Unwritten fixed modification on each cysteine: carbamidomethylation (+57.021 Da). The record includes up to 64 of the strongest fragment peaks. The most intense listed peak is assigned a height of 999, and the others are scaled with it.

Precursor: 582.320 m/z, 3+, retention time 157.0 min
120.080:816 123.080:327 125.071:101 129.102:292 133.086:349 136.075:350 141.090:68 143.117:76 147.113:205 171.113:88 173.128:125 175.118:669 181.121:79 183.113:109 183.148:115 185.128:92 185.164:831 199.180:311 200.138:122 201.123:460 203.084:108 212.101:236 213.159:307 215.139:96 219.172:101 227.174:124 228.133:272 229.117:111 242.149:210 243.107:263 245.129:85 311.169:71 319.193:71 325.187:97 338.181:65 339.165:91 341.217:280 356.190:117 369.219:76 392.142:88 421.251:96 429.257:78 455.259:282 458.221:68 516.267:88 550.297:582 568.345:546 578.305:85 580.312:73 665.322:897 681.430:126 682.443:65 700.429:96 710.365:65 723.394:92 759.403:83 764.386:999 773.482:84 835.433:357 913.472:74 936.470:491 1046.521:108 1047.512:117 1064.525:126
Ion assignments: 175.118: y1; 421.251: y3; 550.297: y4; 665.322: y5; 764.386: y6; 835.433: y7; 936.470: y8; 1064.525: y9; 213.159: b2; 341.217: b3; 455.259: b4; 568.345: b5; 681.430: b6; 1046.521: y9-H2O; 1047.512: y9-NH3; 580.312: y10-H2O++; 185.164: a2; 143.117: internal-AV-CO; 171.113: internal-AV; 199.180: internal-II-CO; 200.138: internal-VQ-CO; 227.174: internal-II; 228.133: internal-VQ; 242.149: internal-IQ; 243.107: internal-QN; 356.190: internal-QNI; 392.142: internal-DQ(+0.98)F; 120.080: imm F
Top hit: LVQNIIQTAVDQ(+0.98)FVR (prob. 0.99)
Modified residues: deamidation on Q12 | Cleavages seen: 12 of 14 | From protein: A-kinase anchor protein 12 (AKAP12, Q02952) | Location: 1549-1563 | Observed mass: 1743.938 Da

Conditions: Source species: Homo sapiens. Sample conditions: run type: fraction series; strain: HEK293; material: cells; dose: 1 mg peptide; fraction: 03. The protease here was trypsin. Dissociation method: HCD.